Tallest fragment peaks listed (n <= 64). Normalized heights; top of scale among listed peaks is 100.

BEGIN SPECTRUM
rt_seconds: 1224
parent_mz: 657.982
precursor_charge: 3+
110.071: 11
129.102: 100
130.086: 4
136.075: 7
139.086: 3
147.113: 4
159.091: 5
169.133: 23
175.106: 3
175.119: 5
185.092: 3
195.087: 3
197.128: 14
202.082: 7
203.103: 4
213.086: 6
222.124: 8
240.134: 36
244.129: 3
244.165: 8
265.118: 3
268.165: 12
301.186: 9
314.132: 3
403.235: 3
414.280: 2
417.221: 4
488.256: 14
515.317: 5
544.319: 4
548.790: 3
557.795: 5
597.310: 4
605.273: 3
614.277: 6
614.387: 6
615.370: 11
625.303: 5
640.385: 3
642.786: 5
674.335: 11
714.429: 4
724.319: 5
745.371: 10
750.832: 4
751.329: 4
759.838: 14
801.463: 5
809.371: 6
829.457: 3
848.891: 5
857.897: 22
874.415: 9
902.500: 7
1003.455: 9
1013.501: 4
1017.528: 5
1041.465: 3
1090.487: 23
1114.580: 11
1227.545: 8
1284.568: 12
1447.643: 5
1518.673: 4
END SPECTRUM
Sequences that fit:
1. EKPVAYGHSEEAWAQNR	99%
PTMs: none
Calculated mass: 1970.9235 Da
Cleavages seen: 13 of 16
Order not shown by the fragments: E1-K2, G7-H8, Q15-N16
Fragment assignments: 175.119 (y1+) | 417.221 (y3+) | 488.256 (y4+) | 674.335 (y5+) | 745.371 (y6+) | 874.415 (y7+) | 1003.455 (y8+) | 1090.487 (y9+) | 1284.568 (y11+) | 642.786 (y11++) | 1447.643 (y12+) | 724.319 (y12++) | 1518.673 (y13+) | 759.838 (y13++) | 809.371 (y14++) | 857.897 (y15++) | 750.832 (y13-H2O++) | 751.329 (y13-NH3++) | 848.891 (y15-H2O++) | 240.134 (b2-H2O+) | 605.273 (b11-H2O++) | 169.133 (internal PV-CO) | 195.087 (internal GH) | 197.128 (internal PV) | 268.165 (internal PVA) | 625.303 (internal PVAYGH) | 110.071 (H immonium) | 136.075 (Y immonium) | 159.091 (W immonium)
Looks chimeric with: TTPDTSVAAIQGR, 2+, precursor 658.84. Ions: 203.103 (b2+) | 544.319 (y5+) | 902.500 (y9+) | 1017.528 (y10+) | 1114.580 (y11+)

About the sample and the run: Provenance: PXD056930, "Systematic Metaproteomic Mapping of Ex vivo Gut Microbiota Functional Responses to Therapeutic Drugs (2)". Sample details: organism: human gut metagenome; material: feces (ex vivo cultured gut microbiota). Proteolytic enzyme: trypsin. Instrument: Orbitrap Exploris 480 (fragmentation by HCD).